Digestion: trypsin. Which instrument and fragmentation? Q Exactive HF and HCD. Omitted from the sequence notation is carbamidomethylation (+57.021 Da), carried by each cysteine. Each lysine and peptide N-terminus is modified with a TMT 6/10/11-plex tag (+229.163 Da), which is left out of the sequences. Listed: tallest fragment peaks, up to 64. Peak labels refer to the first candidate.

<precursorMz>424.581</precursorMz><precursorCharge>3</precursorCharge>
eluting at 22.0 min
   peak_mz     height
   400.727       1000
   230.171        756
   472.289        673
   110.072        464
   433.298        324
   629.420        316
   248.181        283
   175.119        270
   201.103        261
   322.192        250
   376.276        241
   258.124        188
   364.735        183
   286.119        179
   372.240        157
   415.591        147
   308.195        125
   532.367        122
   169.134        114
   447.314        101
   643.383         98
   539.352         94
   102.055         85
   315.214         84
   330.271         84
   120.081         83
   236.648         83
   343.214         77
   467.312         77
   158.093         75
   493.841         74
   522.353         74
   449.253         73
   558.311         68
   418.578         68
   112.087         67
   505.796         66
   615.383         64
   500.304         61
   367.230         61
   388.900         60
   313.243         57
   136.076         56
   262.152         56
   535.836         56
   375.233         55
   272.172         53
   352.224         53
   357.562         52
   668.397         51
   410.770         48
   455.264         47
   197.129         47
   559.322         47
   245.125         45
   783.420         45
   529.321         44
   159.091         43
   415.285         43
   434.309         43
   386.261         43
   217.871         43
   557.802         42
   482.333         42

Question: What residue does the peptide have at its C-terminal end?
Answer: Arginine, written R.

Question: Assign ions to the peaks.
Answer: y1 = 175.12, y2 = 262.15, y3 = 375.23, y4 = 472.29, y4(2+) = 236.65, b4(2+) = 343.21, b5(2+) = 400.73, b6(2+) = 449.25, b7(2+) = 505.80, y1-NH3 = 158.09, y2-NH3 = 245.13, y4-NH3 = 455.26, b2-NH3 = 482.33, b3-NH3 = 539.35, b4-NH3 = 668.40, b5-NH3 = 783.42, prec-H2O(3+) = 418.58, immonium E = 102.06, immonium R-NH3 = 112.09, intact tag = 230.17

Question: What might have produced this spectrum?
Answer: RLGEDPLSR (98%)